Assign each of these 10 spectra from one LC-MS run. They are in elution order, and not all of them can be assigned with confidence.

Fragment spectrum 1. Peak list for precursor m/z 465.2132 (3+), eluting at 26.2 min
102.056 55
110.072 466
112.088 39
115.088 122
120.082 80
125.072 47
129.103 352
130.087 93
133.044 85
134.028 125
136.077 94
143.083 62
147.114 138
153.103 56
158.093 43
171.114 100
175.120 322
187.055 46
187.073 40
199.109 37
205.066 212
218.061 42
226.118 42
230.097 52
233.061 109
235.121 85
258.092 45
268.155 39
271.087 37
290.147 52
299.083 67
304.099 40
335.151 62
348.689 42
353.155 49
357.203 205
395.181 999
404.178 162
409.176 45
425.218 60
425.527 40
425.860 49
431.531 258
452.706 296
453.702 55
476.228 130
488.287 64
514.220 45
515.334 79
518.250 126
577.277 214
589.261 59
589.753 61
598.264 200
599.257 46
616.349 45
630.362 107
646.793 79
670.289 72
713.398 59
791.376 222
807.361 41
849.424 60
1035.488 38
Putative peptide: TPC(+57.02)GEGSKTWDR (very strong, 99%)
Share of listed intensity explained: 28%
Backbone bonds with an ion: 8 of 11
Organism: Homo sapiens
Neutral mass: 1392.618 Da
Order taken from the database: G4-E5, G6-K8
Interpreted peaks:
y1 +R 175.120
y2 +D 290.147
y3 +W 476.228
y4 +T 577.277
y7 +GSK 849.424
y7++ 425.218
y9 +GE 1035.488
y9++ 518.250
y10++ +C(+57.02) 598.264
y11++ +P 646.793
y11+++ 431.531
b2 +TP 199.109
b8++ 409.176
y1-NH3 158.093
y10-H2O++ 589.261
y10-NH3++ 589.753
a2 171.114
imm. E 102.056
imm. R-NH3 112.088
imm. C(cam) 133.044

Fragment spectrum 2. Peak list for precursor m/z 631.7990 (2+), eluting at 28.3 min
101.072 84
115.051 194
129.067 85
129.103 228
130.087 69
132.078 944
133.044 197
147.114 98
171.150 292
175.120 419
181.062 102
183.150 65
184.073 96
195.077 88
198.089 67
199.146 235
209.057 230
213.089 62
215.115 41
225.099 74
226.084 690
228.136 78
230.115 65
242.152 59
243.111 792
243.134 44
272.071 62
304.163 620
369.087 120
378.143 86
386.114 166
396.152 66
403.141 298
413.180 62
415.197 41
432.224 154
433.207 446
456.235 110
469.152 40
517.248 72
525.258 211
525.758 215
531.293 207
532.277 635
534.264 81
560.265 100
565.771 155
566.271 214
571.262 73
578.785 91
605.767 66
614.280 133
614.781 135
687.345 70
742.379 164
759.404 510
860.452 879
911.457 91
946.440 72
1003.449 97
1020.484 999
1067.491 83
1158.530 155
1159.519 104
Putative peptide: NQC(+57.02)TQVVQ(+0.98)ER (strong, 90%) or NQC(+57.02)TQ(+0.98)VVQER (very weak, 5%)
Share of listed intensity explained: 62%
Backbone bonds with an ion: 7 of 9
Organism: Homo sapiens
Neutral mass: 1261.583 Da
Order taken from the database: N1-Q2, Q5-V6
Interpreted peaks (top candidate):
y1 +R 175.120
y2 +E 304.163
y3 +Q(+0.98) 433.207
y4 +V 532.277
y6 +QV 759.404
y7 +T 860.452
y8 +C(+57.02) 1020.484
b2 +NQ 243.111
b3 +C(+57.02) 403.141
y3-H2O 415.197
y6-NH3 742.379
y8-NH3 1003.449
y9-H2O++ 565.771
b2-H2O 225.099
b2-NH3 226.084
b3-NH3 386.114
a2 215.115
int. VV-CO 171.150
int. VV 199.146
int. QV 228.136
int. TQ 230.115
imm. Q 101.072
imm. C(cam) 133.044
y9-H2O++ isotope 566.271

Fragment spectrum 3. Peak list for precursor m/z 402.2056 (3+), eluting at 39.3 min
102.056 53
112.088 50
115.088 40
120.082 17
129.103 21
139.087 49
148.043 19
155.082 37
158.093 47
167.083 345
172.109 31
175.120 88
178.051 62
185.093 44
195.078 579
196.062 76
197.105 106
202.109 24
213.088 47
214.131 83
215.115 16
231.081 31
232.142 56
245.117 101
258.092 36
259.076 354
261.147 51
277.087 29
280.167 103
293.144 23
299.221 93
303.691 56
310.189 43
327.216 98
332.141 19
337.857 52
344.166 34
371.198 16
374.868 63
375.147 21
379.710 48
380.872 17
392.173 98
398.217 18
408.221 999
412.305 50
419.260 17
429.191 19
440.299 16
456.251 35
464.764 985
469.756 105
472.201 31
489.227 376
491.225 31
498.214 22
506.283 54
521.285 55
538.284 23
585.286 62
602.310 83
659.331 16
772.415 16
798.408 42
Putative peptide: EM(+15.99)IGRIPC(+57.02)GR (very strong, 99%)
Share of listed intensity explained: 63%
Backbone bonds with an ion: 9 of 9
Organism: Homo sapiens
Neutral mass: 1203.595 Da
Order taken from the database: none
Interpreted peaks:
y1 +R 175.120
y2 +G 232.142
y3 +C(+57.02) 392.173
y4 +P 489.227
y4++ 245.117
y5 +I 602.310
y6++ +R 379.710
y7++ +G 408.221
y8++ +I 464.764
y9++ +M(+15.99) 538.284
b2 +EM(+15.99) 277.087
y1-NH3 158.093
y2-H2O 214.131
y2-NH3 215.115
y3-NH3 375.147
y4-NH3 472.201
y6-NH3++ 371.198
y7-NH3 798.408
y8-NH3++ 456.251
y9-CH4SO++ 506.283
b2-CH4SO 213.088
b2-H2O 259.076
b5-H2O 585.286
b5-H2O++ 293.144
b7-H2O++ 398.217
a1 102.056
p-CH4SO+++ 380.872
int. PC(+57.02) 258.092
int. IGR 327.216
int. IGRI 440.299
imm. R-NH3 112.088

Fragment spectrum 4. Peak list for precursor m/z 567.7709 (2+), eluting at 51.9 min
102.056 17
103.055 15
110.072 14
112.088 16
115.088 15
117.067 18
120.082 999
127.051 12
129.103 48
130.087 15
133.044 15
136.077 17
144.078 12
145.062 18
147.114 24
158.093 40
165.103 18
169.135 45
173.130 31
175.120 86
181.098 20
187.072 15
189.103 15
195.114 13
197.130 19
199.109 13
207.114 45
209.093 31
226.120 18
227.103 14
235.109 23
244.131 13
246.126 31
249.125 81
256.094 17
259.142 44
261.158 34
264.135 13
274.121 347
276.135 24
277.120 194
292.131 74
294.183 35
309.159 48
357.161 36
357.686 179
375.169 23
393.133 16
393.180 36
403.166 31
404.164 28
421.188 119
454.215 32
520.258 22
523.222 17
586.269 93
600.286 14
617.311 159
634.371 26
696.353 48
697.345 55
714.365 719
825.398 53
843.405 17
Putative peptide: GSFQ(+0.98)PPVC(+57.02)NK (very strong, 99%)
Share of listed intensity explained: 80%
Backbone bonds with an ion: 8 of 9
Organism: Homo sapiens
Neutral mass: 1133.527 Da
Order taken from the database: G1-S2
Interpreted peaks:
y1 +K 147.114
y2 +N 261.158
y3 +C(+57.02) 421.188
y4 +V 520.258
y5 +P 617.311
y5++ 309.159
y6 +P 714.365
y6++ 357.686
y7 +Q(+0.98) 843.405
b2 +GS 145.062
b3 +F 292.131
y1-H2O 129.103
y1-NH3 130.087
y2-NH3 244.131
y3-NH3 404.164
y5-NH3 600.286
b2-H2O 127.051
b3-H2O 274.121
b4-H2O 403.166
a2 117.067
a3 264.135
int. PV-CO 169.135
int. PP 195.114
int. PV 197.130
int. Q(+0.98)P-CO 199.109
int. SF-CO 207.114
int. Q(+0.98)P 227.103
int. SF 235.109
int. FQ(+0.98)-CO 249.125
int. FQ(+0.98) 277.120
int. PPV 294.183
int. PVC(+57.02) 357.161
int. PPVC(+57.02) 454.215
imm. F 120.082
imm. C(cam) 133.044

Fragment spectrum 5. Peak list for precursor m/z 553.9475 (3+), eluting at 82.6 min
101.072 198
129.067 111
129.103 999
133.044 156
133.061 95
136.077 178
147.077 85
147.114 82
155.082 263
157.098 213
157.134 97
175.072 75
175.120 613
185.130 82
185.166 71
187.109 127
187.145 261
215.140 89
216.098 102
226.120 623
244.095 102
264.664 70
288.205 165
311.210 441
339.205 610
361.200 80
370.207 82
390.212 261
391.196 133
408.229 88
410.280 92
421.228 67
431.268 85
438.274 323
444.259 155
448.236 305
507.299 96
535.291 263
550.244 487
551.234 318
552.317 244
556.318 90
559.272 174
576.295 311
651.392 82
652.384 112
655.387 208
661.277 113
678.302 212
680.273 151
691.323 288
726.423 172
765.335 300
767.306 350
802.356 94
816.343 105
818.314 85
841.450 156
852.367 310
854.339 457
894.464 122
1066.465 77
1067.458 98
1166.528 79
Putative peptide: GVPGAIVN(+0.98)VSSQC(+57.02)SQR (very strong, 99%)
Share of listed intensity explained: 42%
Backbone bonds with an ion: 8 of 15
Organism: Homo sapiens
Neutral mass: 1658.821 Da
Order taken from the database: G1-V2, P3-V7, N8-V9, S14-Q15
Interpreted peaks:
y1 +R 175.120
y3 +SQ 390.212
y4 +C(+57.02) 550.244
y5 +Q 678.302
y6 +S 765.335
y7 +S 852.367
y9 +N(+0.98)V 1066.465
b2 +GV 157.098
y5-NH3 661.277
a2 129.103
int. PGA 226.120
int. PGAI 339.205
int. PGAIV 438.274
imm. Q 101.072
imm. C(cam) 133.044

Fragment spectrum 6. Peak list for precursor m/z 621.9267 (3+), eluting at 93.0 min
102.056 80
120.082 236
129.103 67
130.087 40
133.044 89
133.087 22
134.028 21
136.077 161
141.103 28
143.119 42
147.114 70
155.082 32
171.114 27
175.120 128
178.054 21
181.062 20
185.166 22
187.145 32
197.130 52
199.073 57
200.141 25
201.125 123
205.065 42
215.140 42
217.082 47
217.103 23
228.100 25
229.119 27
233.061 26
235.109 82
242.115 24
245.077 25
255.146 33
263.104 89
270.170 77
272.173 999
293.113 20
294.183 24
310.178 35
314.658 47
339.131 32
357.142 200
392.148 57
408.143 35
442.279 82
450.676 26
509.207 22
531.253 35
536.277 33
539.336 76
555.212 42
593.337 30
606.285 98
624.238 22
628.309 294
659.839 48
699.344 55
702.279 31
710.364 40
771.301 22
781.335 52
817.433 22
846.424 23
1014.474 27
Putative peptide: FDEYFSQ(+0.98)SC(+57.02)APGSDPR (very strong, 98%)
Share of listed intensity explained: 65%
Backbone bonds with an ion: 9 of 15
Organism: Homo sapiens
Neutral mass: 1862.758 Da
Order taken from the database: F1-D2, S6-C9, G12-D14
Interpreted peaks:
y1 +R 175.120
y2 +P 272.173
y5 +GSD 531.253
y6 +P 628.309
y6++ 314.658
y7 +A 699.344
b2 +FD 263.104
b3 +E 392.148
b4 +Y 555.212
b5 +F 702.279
y2-NH3 255.146
b6-H2O 771.301
a2 235.109
int. PG 155.082
int. SQ(+0.98)-H2O 199.073
int. SQ(+0.98) 217.082
int. PGS 242.115
int. DE 245.077
int. EY 293.113
int. PGSD 357.142
int. DEY 408.143
imm. E 102.056
imm. F 120.082
imm. C(cam) 133.044
imm. Y 136.077

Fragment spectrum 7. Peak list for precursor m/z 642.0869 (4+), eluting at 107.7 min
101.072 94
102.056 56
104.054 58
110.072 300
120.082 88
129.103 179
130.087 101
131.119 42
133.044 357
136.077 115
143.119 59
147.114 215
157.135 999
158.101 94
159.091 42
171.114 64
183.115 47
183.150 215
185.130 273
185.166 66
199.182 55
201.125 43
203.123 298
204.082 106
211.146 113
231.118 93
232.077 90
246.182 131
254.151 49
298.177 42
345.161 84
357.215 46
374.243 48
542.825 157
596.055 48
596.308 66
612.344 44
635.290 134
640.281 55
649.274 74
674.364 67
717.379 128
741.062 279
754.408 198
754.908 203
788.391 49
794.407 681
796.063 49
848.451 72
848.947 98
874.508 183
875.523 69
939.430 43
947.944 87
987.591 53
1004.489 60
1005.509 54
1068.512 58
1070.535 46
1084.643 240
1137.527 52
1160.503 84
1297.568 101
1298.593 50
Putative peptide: ALC(+57.02)AEADRLQQ(+0.98)SHPLSATQIQVK (weak, 50%) or ALC(+57.02)AEADRLQ(+0.98)QSHPLSATQIQVK (weak, 45%)
Organism: Homo sapiens
Neutral mass: 2564.318 Da
Interpreted peaks (top candidate):
y1 +K 147.114
y2 +V 246.182
y3 +Q 374.243
y8 874.508
y9 +L 987.591
y10 +P 1084.643
y10++ 542.825
y16+++ 612.344
y18+++ +AD 674.364
y19+++ +E 717.379
y20+++ +A 741.062
y21+++ +C(+57.02) 794.407
y21++++ 596.055
b2 +AL 185.130
b3 +C(+57.02) 345.161
y1-H2O 129.103
y1-NH3 130.087
y3-NH3 357.215
a2 157.135
int. LS-H2O 183.115
int. PL-CO 183.150
int. LS 201.125
int. C(+57.02)A-CO 204.082
int. PL 211.146
int. C(+57.02)A 232.077
int. PLS 298.177
imm. Q 101.072
imm. E 102.056
imm. H 110.072
imm. C(cam) 133.044
y21++++ isotope 596.308

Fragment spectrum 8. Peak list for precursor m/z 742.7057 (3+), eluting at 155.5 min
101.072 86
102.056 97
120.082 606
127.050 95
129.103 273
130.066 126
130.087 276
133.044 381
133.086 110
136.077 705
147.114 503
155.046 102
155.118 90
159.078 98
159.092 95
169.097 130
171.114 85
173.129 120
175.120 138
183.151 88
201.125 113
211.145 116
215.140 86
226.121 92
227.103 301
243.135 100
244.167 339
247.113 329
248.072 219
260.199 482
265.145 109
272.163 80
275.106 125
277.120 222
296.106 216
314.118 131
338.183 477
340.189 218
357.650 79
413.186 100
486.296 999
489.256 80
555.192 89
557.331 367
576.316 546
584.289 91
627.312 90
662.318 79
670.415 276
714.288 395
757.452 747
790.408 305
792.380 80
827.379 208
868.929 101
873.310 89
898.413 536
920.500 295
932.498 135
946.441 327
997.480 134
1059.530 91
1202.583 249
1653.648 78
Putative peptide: GNDQVRFELSC(+57.02)YSLAPQ(+0.98)IK (very strong, 99%)
Share of listed intensity explained: 57%
Backbone bonds with an ion: 9 of 18
Organism: Homo sapiens
Neutral mass: 2225.095 Da
Order taken from the database: G1-E8, S10-C11, P16-Q17
Interpreted peaks:
y1 +K 147.114
y2 +I 260.199
y4 +PQ(+0.98) 486.296
y5 +A 557.331
y6 +L 670.415
y7 +S 757.452
y8 +Y 920.500
y10++ +SC(+57.02) 584.289
b8 946.441
b9 +L 1059.530
y1-H2O 129.103
y1-NH3 130.087
b2-NH3 155.046
int. AP 169.097
int. LS-CO 173.129
int. LS 201.125
int. EL-CO 215.140
int. PQ(+0.98) 227.103
int. EL 243.135
int. SC(+57.02) 248.072
int. SLA 272.163
int. FE 277.120
int. PQ(+0.98)I 340.189
imm. Q 101.072
imm. E 102.056
imm. F 120.082
imm. C(cam) 133.044
imm. Y 136.077

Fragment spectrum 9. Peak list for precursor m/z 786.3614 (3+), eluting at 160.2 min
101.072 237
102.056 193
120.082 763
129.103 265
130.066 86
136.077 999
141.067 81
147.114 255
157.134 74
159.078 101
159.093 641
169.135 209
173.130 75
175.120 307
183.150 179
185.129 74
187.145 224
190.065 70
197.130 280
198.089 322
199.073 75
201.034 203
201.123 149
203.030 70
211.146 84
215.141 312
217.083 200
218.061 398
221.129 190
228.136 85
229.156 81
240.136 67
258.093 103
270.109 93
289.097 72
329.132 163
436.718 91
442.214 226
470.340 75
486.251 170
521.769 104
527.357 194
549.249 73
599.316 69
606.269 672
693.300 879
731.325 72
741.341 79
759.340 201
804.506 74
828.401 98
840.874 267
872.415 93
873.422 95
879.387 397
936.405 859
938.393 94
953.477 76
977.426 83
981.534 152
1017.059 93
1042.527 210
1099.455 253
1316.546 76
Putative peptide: LTESPC(+57.02)ALVASQ(+0.98)YGWSGNMER (strong, 95%)
Share of listed intensity explained: 58%
Backbone bonds with an ion: 11 of 20
Organism: Homo sapiens
Neutral mass: 2356.062 Da
Order taken from the database: L1-T2, E3-A7, V9-A10, S11-Q12, N18-E20
Interpreted peaks:
y1 +R 175.120
y4 +NME 549.249
y5 +G 606.269
y6 +S 693.300
y7 +W 879.387
y8 +G 936.405
y9 +Y 1099.455
b2 +LT 215.141
b7 759.340
b8 +L 872.415
b10 +VA 1042.527
b2-H2O 197.130
b7-H2O 741.341
b9-H2O 953.477
a2 187.145
int. AS-H2O 141.067
int. AL-CO 157.134
int. AS 159.078
int. AL 185.129
int. ES-H2O 199.073
int. ES 217.083
int. PC(+57.02) 258.093
int. PC(+57.02)A 329.132
int. PC(+57.02)AL 442.214
imm. E 102.056
imm. Y 136.077
imm. W 159.093
b8 isotope 873.422

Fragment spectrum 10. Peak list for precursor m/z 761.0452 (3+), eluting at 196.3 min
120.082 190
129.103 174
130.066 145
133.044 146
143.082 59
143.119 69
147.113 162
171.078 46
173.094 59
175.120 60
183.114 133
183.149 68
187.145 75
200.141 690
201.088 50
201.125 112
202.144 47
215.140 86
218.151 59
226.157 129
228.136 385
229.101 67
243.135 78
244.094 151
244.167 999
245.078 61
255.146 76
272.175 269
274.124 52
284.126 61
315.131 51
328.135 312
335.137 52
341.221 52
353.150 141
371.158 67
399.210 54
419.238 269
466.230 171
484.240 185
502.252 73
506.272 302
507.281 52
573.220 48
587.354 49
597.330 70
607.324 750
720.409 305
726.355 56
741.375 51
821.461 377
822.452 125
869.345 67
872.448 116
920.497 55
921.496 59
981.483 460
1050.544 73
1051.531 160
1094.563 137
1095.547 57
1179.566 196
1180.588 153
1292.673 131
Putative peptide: EATSILEEN(+0.98)QALC(+57.02)TITSFPR (weak, 55%) or EATSILEENQ(+0.98)ALC(+57.02)TITSFPR (weak, 40%)
Organism: Homo sapiens
Neutral mass: 2280.114 Da
Interpreted peaks (top candidate):
y1 +R 175.120
y2 +P 272.175
y3 +F 419.238
y4 +S 506.272
y5 +T 607.324
y6 +I 720.409
y7 +T 821.461
y8 +C(+57.02) 981.483
y9 +L 1094.563
b2 +EA 201.088
b5 +TSI 502.252
y2-NH3 255.146
b3-H2O 284.126
b4-H2O 371.158
b5-H2O 484.240
b6-H2O 597.330
b7-H2O 726.355
a2 173.094
int. N(+0.98)QA 315.131
imm. F 120.082
imm. C(cam) 133.044

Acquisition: In terms of species, the sample is from Homo sapiens. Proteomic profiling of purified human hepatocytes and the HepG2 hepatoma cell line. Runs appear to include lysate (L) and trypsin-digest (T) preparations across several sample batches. Recorded for this sample: method: Q Exactive, LC-MS/MS. Peptides were produced with trypsin as the protease. Precursors were fragmented using HCD.